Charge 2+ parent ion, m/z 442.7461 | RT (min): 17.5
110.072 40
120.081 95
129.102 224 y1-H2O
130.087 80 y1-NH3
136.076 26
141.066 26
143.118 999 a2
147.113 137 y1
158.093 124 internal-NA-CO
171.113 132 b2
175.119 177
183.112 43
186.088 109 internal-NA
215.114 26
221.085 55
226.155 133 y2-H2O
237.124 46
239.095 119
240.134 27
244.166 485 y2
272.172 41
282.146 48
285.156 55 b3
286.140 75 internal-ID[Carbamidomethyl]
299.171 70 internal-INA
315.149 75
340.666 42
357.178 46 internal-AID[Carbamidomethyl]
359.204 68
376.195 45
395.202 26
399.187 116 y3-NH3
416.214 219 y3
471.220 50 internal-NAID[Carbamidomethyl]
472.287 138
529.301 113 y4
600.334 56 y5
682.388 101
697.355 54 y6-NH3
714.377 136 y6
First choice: GINAID[Carbamidomethyl]PK (0.90)
PTMs: carbamidomethylation on D6 | Formula: C38H65N11O13 | Theoretical neutral mass: 883.4763 Da | Precursor mass error: +1.5 ppm | Explained intensity: 73% | Backbone bonds with an ion: 6 of 7 | Measured neutral mass: 883.478 Da | Order not shown by the fragments: G1-I2

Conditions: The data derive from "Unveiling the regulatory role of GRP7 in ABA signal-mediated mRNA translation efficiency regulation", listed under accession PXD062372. The sample comes from Arabidopsis thaliana. Proteolysis: trypsin. Dissociation method: HCD.